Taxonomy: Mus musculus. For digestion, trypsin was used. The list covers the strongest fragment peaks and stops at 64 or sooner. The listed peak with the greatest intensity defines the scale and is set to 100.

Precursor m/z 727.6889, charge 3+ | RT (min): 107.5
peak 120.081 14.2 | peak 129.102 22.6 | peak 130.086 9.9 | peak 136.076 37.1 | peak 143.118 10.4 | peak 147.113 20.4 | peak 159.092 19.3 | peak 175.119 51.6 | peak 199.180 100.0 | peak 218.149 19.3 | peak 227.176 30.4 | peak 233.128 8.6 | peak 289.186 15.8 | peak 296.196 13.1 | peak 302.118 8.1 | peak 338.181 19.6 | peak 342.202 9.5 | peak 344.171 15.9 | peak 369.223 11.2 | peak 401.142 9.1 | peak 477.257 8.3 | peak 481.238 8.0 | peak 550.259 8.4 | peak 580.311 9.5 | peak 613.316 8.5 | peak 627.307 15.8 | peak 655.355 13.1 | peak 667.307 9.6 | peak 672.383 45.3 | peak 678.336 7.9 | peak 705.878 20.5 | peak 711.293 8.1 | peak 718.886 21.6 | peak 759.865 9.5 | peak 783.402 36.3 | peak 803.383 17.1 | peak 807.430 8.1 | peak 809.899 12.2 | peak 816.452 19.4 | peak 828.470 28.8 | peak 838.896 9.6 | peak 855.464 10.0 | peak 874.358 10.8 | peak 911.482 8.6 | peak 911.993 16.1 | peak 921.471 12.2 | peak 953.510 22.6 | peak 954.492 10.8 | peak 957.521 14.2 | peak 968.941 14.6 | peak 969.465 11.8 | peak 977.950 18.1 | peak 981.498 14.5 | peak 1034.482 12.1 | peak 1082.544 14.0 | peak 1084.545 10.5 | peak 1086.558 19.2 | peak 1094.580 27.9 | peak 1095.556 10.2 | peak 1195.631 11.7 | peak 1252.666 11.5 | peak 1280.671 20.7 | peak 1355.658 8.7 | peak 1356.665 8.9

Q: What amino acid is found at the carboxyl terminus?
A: K, that is, lysine.

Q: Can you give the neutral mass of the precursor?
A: Computed: 2180.045 Da. Method: (m/z − 1.00728) × 3.

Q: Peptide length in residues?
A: Residues: 19.

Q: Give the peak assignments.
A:
147.113  y1
218.149  y2
289.186  y3
816.452  y8
953.510  y9
477.257  y9++
1082.544  y10
1195.631  y11
1355.658  y12
678.336  y12++
759.865  y13++
803.383  y14++
838.896  y15++
977.950  y17++
1034.482  y18++
227.176  b2
342.202  b3
129.102  y1-H2O
130.086  y1-NH3
968.941  y17-H2O++
199.180  a2
136.076  Imm-Y
1356.665  y12 13C

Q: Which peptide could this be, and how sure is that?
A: LLS(fo)YASYC(cam)IEHGDLELAAK (fairly confident, 85%)